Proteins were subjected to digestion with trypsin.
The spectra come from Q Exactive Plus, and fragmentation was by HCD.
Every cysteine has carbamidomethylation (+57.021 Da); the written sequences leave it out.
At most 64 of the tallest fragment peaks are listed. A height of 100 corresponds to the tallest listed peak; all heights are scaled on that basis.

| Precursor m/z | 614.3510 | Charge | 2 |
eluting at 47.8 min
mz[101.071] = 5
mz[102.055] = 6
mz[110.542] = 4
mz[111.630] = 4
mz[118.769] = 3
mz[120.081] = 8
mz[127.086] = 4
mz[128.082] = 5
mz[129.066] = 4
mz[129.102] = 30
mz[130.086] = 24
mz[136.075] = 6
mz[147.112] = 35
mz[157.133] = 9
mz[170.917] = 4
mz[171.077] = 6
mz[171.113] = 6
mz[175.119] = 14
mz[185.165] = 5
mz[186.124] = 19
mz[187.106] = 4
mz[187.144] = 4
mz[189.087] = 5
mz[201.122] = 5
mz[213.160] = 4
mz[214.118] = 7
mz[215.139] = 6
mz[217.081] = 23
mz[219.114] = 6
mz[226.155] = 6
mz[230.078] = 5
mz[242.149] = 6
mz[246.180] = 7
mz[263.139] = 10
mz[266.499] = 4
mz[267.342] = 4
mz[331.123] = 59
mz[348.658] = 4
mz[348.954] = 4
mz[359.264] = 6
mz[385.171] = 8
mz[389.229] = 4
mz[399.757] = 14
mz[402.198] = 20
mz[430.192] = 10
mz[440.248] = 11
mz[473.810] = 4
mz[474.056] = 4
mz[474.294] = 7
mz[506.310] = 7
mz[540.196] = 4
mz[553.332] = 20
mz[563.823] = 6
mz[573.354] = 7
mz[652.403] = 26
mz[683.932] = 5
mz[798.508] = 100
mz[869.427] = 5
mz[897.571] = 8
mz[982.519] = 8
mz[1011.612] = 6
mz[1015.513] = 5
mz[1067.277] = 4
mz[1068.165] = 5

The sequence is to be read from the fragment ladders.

Precursor m/z 614.3510, charge 2+, neutral mass 1226.687 Da.

The y-ion series, read from the C-terminus, with a start of 19.018 (water plus a proton):
y1 147.112: +128.094 = K
y2 246.180: +99.068 = V
y3 359.264: +113.084 = L/I
y4 474.294: +115.030 = D
y5 573.354: +99.060 = V
y7 798.508: +225.154 = a mass that would fit K + P
y8 897.571: +99.063 = V
y9 1011.612: +114.041 = N
From the last y ion up to MH+: 216.08 = a mass that would fit D + T, or E + S

In the b series, reading runs from the N-terminus and begins at a proton (1.007):
b2 217.081: +216.074 = a mass that would fit D + T, or E + S
b3 331.123: +114.042 = N
b4 430.192: +99.069 = V
b(n) 869.427: +439.235 = a gap, not read here
b(n) 982.519: +113.092 = L/I
MH+ - H2O - last b ion: 227.17 = a mass that would fit K + V

Combined: <gap 216.074>NV<gap 225.154>VDLVK. These steps give only the mass of each gap. Read L as L or I.

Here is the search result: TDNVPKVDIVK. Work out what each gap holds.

The gap of 216.074 is TD, calculated 216.075.
The gap of 225.154 is PK, calculated 225.148.
Peptide mass: 1226.687 Da (calculated).

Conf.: 99%
Ion assignments: 798.51 = y7, 331.12 = b3, 147.11 = y1, 129.10 = y1-H2O, 652.40 = int(PKVDIV), 130.09 = y1-NH3, 217.08 = b2, 402.20 = a4, 553.33 = int(PKVDI), 186.12 = int(NV-CO), 399.76 = y7++, 440.25 = int(PKVD), 430.19 = b4, 897.57 = y8, 982.52 = b9, 214.12 = int(NV), 506.31 = y9++, 474.29 = y4, 246.18 = y2, 573.35 = y5, 359.26 = y3, 1011.61 = y9, 563.82 = y10++, 226.16 = int(PK), 869.43 = b8, 185.17 = int(IV-CO), 230.08 = int(DN), 189.09 = a2, 213.16 = int(IV)